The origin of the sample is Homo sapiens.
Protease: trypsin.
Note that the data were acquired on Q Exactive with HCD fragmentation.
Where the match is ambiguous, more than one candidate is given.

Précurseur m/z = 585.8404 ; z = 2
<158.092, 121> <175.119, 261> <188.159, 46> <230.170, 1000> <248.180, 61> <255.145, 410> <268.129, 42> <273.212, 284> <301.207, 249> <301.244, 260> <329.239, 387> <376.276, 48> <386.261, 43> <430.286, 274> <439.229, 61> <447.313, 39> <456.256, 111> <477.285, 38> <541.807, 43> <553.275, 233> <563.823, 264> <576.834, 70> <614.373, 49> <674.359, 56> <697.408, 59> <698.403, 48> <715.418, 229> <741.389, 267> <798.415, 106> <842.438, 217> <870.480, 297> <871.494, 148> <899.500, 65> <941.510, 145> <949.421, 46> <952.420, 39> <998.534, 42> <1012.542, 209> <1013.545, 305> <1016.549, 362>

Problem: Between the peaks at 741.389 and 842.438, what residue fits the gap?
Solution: Delta = 101.049; match: threonine (T) (residue mass 101.048).

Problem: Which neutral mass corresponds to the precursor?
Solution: It comes to 1169.666 Da, via (m/z − 1.00728) × 2.

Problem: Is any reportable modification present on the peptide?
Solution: Yes, a TMT 6/10/11-plex tag on the N-terminus.

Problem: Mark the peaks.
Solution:
ion	m/z
y1 +R	175.119
y4 +PSP	456.256
y7 +PST	741.389
y8 +T	842.438
b1 +[+229.1629]-V	329.239
b2 +T	430.286
b4 +PS	614.373
b5 +T	715.418
b7 +PS	899.500
y1-17	158.092
y2-17	255.145
y4-17	439.229
b5-18	697.408
a1	301.244
precursor-18^2	576.834
whole tag	230.170

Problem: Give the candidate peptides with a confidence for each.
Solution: {"[+229.1629]-VTPSTPSPR": "high, 99%"}

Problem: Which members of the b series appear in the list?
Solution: b1, b2, b4, b5 and b7.

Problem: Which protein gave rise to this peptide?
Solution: Runt-related transcription factor 3 (RUNX3, Q13761), residues 208 to 216.